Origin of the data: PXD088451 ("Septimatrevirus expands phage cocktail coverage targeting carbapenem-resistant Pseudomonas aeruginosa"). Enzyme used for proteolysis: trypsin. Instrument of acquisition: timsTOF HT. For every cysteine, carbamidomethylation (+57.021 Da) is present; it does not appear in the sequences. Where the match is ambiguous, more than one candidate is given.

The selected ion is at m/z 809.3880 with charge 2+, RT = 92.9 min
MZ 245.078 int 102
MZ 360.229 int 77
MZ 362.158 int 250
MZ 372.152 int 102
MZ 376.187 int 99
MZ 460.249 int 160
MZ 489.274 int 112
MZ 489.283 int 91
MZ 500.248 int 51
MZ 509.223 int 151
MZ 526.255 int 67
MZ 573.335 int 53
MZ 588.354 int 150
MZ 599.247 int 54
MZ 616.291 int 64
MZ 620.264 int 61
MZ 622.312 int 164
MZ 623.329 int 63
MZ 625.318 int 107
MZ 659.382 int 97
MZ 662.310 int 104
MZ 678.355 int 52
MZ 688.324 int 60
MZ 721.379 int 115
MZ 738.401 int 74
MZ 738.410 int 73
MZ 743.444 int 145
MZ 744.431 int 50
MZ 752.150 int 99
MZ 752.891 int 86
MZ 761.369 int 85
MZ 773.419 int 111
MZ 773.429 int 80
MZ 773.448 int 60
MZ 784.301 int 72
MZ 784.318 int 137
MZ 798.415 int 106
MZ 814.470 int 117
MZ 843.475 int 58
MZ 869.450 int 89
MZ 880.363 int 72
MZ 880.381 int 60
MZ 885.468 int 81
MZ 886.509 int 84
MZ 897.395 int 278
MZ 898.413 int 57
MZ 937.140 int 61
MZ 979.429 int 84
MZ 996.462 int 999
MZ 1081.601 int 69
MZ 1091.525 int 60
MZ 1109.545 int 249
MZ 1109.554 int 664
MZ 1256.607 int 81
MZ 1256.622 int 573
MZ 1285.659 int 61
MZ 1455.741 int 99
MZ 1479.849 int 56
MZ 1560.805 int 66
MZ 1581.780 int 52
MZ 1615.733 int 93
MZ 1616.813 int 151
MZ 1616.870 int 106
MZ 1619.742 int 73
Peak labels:
  245.078 y2-H2O
  360.229 internal-VLF
  362.158 y3
  372.152 b3
  376.187 internal-FVE
  489.274 internal-LFVE
  509.223 y4
  526.255 internal-PEDAL
  622.312 y5
  625.318 internal-PEDALV
  721.379 y6
  784.318 b7
  880.363 b8-NH3
  897.395 b8
  979.429 b9-NH3
  996.462 b9
  1091.525 b10-H2O
  1109.545 b10
  1256.622 b11
Sequence: NQEPEDALVLFVED (confidence 0.90)
Elemental formula: C71H108N16O27 | Calculated mass: 1616.7570 Da | Precursor mass error: +2.8 ppm | Neutral mass: 1616.761 Da | Cleavage: one end was not made by the enzyme